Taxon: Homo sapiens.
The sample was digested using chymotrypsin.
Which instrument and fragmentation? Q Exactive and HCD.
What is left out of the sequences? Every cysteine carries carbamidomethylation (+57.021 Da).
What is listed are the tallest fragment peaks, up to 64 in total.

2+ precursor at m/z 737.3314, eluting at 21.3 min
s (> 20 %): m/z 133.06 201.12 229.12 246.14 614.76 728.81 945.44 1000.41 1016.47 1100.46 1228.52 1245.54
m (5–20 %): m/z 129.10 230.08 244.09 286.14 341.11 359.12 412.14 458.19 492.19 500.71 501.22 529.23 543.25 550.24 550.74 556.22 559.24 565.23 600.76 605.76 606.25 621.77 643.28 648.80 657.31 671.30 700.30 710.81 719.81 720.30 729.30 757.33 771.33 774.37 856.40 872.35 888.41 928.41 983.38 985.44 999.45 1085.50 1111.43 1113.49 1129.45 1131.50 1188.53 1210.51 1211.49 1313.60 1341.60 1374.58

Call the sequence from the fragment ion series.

Precursor: m/z 737.3314; charge: 2+; neutral mass: 1472.648 Da.

y ladder as read from the C-terminus, with water plus a proton (19.018) as the base:
y1 133.06: +114.04 = N
y2 246.14: +113.08 = L/I
y? 774.37: +528.23 = a gap (residues unknown)
y? 888.41: +114.04 = N
y? 945.44: +57.03 = G
y? 1016.47: +71.03 = A
y? 1131.50: +115.03 = D
y? 1188.53: +57.03 = G
y? 1245.54: +57.01 = G
y? 1374.58: +129.04 = E
The whole peptide (MH+) lies 99.08 above the last y ion, matching V

The b series goes from the N-terminus, and its starting value is a proton (1.007):
b2 229.12: +228.11 = a gap consistent with D + L/I, or E + V, or M + P
b3 286.14: +57.02 = G
b5 458.19: +172.05 = a gap consistent with D + G
b6 529.23: +71.04 = A
b? 856.40: +327.17 = a gap (residues unknown)
b? 985.44: +129.04 = E
b? 1100.46: +115.02 = D
b? 1228.52: +128.06 = Q
b? 1341.60: +113.08 = L/I
MH+ less water exceeds the last b ion by 114.04, corresponding to N

Joining the ladders at b 856.40 and y 774.37: 156.11 = R

It matches VEGGDAGNREDQIN, which is 1472.649 Da by calculation. The ladders do not distinguish L from I.

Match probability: 0.99
Fragment assignments: 133.06: y1, 246.14: y2, 774.37: y6, 888.41: y7, 945.44: y8, 1016.47: y9, 1131.50: y10, 1188.53: y11, 1245.54: y12, 1374.58: y13, 229.12: b2, 286.14: b3, 458.19: b5, 529.23: b6, 856.40: b9, 985.44: b10, 1100.46: b11, 550.74: b11 2+, 1228.52: b12, 614.76: b12 2+, 1341.60: b13, 671.30: b13 2+, 928.41: y8-NH3, 999.45: y9-NH3, 1113.49: y10-H2O, 1210.51: b12-H2O, 1211.49: b12-NH3, 605.76: b12-H2O 2+, 606.25: b12-NH3 2+, 201.12: a2, 1313.60: a13, 728.81: p-NH3 2+, 230.08: int GGD, 244.09: int DQ, 359.12: int EGGD